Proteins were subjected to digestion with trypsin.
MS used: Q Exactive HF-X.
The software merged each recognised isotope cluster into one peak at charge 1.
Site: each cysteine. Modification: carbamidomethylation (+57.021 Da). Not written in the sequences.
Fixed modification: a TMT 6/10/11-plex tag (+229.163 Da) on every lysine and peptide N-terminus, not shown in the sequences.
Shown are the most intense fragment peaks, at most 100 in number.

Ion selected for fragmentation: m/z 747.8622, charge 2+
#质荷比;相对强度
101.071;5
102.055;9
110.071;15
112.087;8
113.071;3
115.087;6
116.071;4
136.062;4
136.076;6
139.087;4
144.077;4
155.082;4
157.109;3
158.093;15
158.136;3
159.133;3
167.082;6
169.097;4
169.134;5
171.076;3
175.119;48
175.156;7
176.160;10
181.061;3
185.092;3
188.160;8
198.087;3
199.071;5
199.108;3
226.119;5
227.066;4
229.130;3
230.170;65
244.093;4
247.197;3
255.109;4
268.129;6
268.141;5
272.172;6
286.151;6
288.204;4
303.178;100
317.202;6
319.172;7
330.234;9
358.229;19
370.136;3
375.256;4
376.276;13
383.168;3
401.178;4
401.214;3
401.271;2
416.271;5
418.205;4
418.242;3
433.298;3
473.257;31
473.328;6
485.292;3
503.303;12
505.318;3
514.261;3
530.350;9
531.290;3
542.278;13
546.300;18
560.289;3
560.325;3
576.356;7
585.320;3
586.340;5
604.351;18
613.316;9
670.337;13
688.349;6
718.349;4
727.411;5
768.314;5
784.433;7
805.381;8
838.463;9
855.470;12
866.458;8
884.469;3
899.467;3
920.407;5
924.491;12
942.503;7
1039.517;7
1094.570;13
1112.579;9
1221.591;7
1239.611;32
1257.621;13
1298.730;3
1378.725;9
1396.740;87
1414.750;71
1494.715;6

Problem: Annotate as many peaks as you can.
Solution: 101.071 Q immonium, 112.087 R-NH3 immonium, 157.109 y1-H2O, 158.093 y1-NH3, 175.119 y1, 226.119 internal AGP, 229.130 y2-NH3, 230.170 cleaved tag, 244.093 internal DGA, 286.151 y3-NH3, 303.178 y3, 330.234 a1, 358.229 b1, 401.178 y4-NH3, 418.205 y4, 473.257 b2, 514.261 y5-NH3, 531.290 y5, 542.278 b3-H3PO4, 613.316 b4-H3PO4, 670.337 b5-H3PO4, 727.411 y7, 768.314 b5, 784.433 y8, 855.470 y9, 866.458 b7-H3PO4, 924.491 y10-H3PO4, 1039.517 y11-H3PO4, 1094.570 b9-H3PO4, 1494.715 parent

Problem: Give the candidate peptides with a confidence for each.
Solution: QDS(+79.97)AGPVLDGAR
Certainty: firm
Not ruled out: none

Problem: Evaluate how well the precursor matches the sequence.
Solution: From the calculated m/z, 747.8612, an error of +1.4 ppm follows.

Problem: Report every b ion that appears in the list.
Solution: b1, b2 and b5.

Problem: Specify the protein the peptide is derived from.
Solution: Cingulin-like protein 1 (CGNL1, Q0VF96), residues 281 to 292.